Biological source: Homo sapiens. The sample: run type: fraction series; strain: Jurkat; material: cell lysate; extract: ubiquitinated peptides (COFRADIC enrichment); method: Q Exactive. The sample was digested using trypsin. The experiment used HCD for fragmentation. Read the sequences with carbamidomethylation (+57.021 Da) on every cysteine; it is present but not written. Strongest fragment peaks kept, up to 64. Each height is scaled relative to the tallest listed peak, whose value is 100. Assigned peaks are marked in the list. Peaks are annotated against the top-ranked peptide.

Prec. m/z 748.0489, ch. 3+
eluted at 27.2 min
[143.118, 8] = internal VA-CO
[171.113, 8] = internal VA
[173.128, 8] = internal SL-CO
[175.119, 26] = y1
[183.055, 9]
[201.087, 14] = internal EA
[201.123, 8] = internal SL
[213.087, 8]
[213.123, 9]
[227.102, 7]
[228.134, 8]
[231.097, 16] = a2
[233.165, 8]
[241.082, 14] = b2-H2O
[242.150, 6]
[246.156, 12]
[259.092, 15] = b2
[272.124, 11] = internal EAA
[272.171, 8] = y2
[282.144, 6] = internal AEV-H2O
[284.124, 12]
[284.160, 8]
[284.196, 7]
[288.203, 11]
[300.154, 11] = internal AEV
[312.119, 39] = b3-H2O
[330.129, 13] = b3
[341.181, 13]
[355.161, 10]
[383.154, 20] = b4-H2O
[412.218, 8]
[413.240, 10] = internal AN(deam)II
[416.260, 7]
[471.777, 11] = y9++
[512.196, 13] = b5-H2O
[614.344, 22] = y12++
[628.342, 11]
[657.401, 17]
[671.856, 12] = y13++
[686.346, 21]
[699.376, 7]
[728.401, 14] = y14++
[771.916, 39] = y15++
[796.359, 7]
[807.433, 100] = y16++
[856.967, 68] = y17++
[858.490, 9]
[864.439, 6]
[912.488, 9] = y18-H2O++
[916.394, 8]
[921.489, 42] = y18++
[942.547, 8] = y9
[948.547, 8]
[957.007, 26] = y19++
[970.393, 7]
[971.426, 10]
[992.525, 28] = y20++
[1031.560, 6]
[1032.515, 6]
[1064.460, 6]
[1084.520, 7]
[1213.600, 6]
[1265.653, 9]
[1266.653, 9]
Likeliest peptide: EEAAEVASLDVAN(deam)IISGSGRPR
Certainty: 0.99
Calculated monoisotopic mass: 2241.1237 Da
Error: +0.5 ppm
From protein: HIRA-interacting protein 3 (HIRIP3, Q9BW71)
Residues: 485-506
Precursor neutral mass: 2241.125 Da
Residues whose order the peaks leave open: V11-N13, I14-R20